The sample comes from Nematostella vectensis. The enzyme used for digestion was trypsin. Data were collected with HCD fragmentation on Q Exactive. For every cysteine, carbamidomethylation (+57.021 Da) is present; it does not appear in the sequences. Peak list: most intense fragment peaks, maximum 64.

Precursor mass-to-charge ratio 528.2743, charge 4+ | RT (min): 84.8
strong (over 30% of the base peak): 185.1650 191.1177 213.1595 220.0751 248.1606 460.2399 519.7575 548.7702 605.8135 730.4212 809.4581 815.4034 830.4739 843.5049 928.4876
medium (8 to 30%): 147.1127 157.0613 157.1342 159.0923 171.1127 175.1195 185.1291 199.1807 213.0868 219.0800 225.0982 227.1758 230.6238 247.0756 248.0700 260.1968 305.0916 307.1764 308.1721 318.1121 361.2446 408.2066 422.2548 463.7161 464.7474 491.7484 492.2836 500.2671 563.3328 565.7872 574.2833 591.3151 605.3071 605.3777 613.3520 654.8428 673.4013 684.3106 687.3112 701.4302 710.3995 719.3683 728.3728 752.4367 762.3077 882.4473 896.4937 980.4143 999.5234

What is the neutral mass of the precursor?
Taking the proton mass 1.00728 off the m/z and then multiplying by 4 gives 2109.068 Da.

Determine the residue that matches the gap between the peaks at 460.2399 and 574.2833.
With a residue mass of 114.0429, asparagine (N) matches the gap of 114.0434.

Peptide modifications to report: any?
No, nothing to report.

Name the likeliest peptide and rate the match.
GIHLNFYHNLVEVNPDTK
Conf.: 99%

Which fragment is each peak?
| m/z | ion |
|---|---|
| 147.11 | y1 |
| 171.11 | b2 |
| 230.62 | y4 2+ |
| 248.16 | y2 |
| 308.17 | b3 |
| 460.24 | y4 |
| 491.75 | b8 2+ |
| 548.77 | b9 2+ |
| 574.28 | y5 |
| 605.31 | b10 2+ |
| 605.81 | b10 2+ 13C |
| 654.84 | b11 2+ |
| 719.37 | b12 2+ |

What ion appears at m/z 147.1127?
The ion y1 gives the peak at m/z 147.1127; it corresponds to the last residue (K), charge 1+.

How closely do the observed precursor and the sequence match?
Expected m/z 528.2734; deviation +1.8 ppm.

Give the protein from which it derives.
Sulfide:quinone oxidoreductase, mitochondrial (NEMVEDRAFT_v1g157740, A7REX4), residues 240 to 257.

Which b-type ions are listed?
b2, b3, b8, b9, b10, b11 and b12.